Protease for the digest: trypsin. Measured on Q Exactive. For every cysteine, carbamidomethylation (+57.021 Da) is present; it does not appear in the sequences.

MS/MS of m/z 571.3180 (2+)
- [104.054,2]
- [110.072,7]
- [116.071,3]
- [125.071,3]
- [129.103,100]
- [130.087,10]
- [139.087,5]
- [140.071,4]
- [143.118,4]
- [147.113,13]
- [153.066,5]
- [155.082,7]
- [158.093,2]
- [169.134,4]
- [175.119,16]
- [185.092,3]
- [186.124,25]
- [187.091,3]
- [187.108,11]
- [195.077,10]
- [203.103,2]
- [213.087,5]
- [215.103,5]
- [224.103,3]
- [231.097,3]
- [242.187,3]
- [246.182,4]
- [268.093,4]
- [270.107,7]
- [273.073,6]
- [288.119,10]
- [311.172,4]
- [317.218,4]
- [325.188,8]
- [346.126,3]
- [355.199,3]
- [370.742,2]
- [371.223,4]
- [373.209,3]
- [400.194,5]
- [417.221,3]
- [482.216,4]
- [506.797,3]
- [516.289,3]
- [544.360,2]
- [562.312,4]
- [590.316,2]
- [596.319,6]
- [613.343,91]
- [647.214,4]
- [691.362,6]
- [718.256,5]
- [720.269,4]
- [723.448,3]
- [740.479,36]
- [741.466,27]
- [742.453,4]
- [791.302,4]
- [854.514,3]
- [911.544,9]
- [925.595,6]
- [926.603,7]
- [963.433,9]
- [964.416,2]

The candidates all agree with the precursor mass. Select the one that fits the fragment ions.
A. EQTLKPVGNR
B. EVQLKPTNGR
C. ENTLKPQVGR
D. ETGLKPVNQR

Best fit: D
In terms of matched b and y ions, the counts are 2 for A, 2 for B, 2 for C and 10 for D.

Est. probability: 99%
Matched peaks:
* 613.343 = y5
* 175.119 = y1
* 288.119 = b3
* 911.544 = y8
* 270.107 = b3-H2O
* 596.319 = y5-NH3
* 213.087 = b2-H2O
* 400.194 = y3-NH3
* 371.223 = y6²⁺
* 311.172 = internal PVN
* 562.312 = p-H2O²⁺
* 417.221 = y3
* 506.797 = y9²⁺
* 516.289 = y4
* 854.514 = y7
* 231.097 = b2
* 203.103 = a2
* 158.093 = y1-NH3